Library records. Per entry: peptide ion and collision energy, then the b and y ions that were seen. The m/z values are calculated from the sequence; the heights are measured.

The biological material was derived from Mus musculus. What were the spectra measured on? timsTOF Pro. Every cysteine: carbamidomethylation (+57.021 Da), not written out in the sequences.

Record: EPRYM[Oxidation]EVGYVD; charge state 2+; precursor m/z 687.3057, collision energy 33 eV
BEGIN PEAKS
{383.204, 999} b3
{396.177, 551} y3
{453.198, 897} y4
{552.266, 794} y5
{693.302, 704} b5
{822.345, 282} b6
{921.413, 128} b7
{978.435, 743} b8
END PEAKS

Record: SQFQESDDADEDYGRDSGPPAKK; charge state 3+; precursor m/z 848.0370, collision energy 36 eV
BEGIN PEAKS
{363.166, 610} b3
{491.225, 526} b4
{506.780, 564} y10++
{540.350, 359} y5
{588.312, 69} y11++
{620.267, 579} b5
{684.404, 343} y7
{707.299, 320} b6
{710.347, 305} y13++
{767.860, 747} y14++
{822.326, 397} b7
{918.406, 465} y17++
{929.854, 526} b16++
{961.922, 694} y18++
{1026.443, 999} y19++
{1090.472, 618} y20++
{1098.933, 145} b20++
END PEAKS

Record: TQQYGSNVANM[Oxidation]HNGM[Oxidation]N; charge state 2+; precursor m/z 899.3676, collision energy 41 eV
BEGIN PEAKS
{358.172, 763} b3
{521.235, 319} b4
{578.257, 291} b5
{588.219, 153} y5
{735.255, 999} y6
{779.332, 375} b7
{849.298, 874} y7
{878.400, 902} b8
{920.335, 555} y8
{949.437, 624} b9
{1019.403, 319} y9
{1063.480, 153} b10
END PEAKS

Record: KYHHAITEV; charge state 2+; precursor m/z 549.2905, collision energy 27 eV
BEGIN PEAKS
{348.177, 803} y3
{429.224, 717} b3
{461.261, 999} y4
{532.298, 293} y5
{566.283, 923} b4
{637.320, 250} b5
{669.357, 456} y6
{750.405, 717} b6
{806.416, 727} y7
{851.452, 489} b7
{969.479, 98} y8
{980.495, 760} b8
END PEAKS

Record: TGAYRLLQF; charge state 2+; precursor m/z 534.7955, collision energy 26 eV
BEGIN PEAKS
{549.278, 999} b5
{662.362, 409} b6
{676.414, 205} y5
{775.446, 409} b7
{839.477, 614} y6
{903.505, 142} b8
{910.515, 346} y7
{967.536, 503} y8
END PEAKS

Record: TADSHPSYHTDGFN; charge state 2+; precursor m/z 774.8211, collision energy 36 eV
BEGIN PEAKS
{337.151, 493} y3
{375.151, 830} b4
{452.178, 584} y4
{512.210, 947} b5
{553.225, 908} y5
{690.284, 999} y6
{696.295, 934} b7
{853.348, 454} y7
{859.358, 661} b8
{940.380, 571} y8
{996.417, 818} b9
{1037.432, 739} y9
{1097.465, 714} b10
END PEAKS

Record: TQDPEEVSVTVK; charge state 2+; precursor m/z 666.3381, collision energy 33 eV
BEGIN PEAKS
{345.140, 544} b3
{347.229, 171} y3
{446.297, 658} y4
{533.329, 374} y5
{632.398, 528} y6
{700.278, 300} b6
{761.440, 374} y7
{799.347, 244} b7
{886.379, 89} b8
{890.483, 520} y8
{987.536, 999} y9
{1102.563, 560} y10
END PEAKS

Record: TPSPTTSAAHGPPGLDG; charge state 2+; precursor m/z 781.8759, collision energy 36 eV
BEGIN PEAKS
{361.172, 566} y4
{555.277, 927} y6
{585.288, 541} b6
{612.299, 999} y7
{672.320, 132} b7
{749.358, 638} y8
{814.394, 505} b9
{820.395, 397} y9
{891.432, 722} y10
{951.453, 337} b10
{978.464, 433} y11
{1008.474, 602} b11
END PEAKS

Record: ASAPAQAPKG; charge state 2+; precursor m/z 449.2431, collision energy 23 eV
BEGIN PEAKS
{301.187, 327} y3
{372.224, 327} y4
{500.283, 327} y5
{571.320, 500} y6
{668.373, 999} y7
{739.410, 346} y8
{826.442, 410} y9
END PEAKS

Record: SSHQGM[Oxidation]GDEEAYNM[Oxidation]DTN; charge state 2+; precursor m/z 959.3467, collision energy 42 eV
BEGIN PEAKS
{312.130, 349} b3
{349.135, 999} y3
{496.171, 275} y4
{497.210, 243} b5
{610.214, 391} y5
{644.246, 143} b6
{701.267, 227} b7
{773.277, 254} y6
{816.294, 301} b8
{844.314, 481} y7
{945.337, 196} b9
{1074.379, 53} b10
{1102.399, 127} y9
END PEAKS

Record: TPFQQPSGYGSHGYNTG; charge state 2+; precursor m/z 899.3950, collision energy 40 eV
BEGIN PEAKS
{346.176, 403} b3
{454.193, 384} y4
{474.235, 365} b4
{511.215, 282} y5
{602.293, 999} b5
{648.274, 506} y6
{699.346, 461} b6
{735.306, 173} y7
{786.378, 391} b7
{792.327, 391} y8
{843.400, 186} b8
{955.390, 320} y9
{1006.463, 525} b9
{1012.412, 250} y10
{1099.444, 448} y11
END PEAKS

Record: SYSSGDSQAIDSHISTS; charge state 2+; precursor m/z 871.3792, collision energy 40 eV
BEGIN PEAKS
{597.215, 265} b6
{631.305, 554} y6
{684.247, 650} b7
{746.332, 397} y7
{812.306, 999} b8
{859.416, 132} y8
{883.343, 674} b9
{930.453, 987} y9
{996.427, 686} b10
{1058.511, 265} y10
END PEAKS

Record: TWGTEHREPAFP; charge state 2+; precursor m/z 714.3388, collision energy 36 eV
BEGIN PEAKS
{345.156, 329} b3
{431.229, 721} y4
{446.203, 607} b4
{560.271, 759} y5
{575.246, 480} b5
{712.305, 683} b6
{716.373, 557} y6
{853.432, 531} y7
{982.474, 316} y8
{997.449, 658} b8
{1083.522, 999} y9
END PEAKS

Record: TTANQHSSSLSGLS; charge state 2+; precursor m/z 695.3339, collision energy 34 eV
BEGIN PEAKS
{363.187, 985} y4
{516.241, 932} b5
{653.300, 648} b6
{740.332, 918} b7
{827.364, 945} b8
{914.396, 999} b9
{1002.485, 270} y10
{1027.480, 783} b10
END PEAKS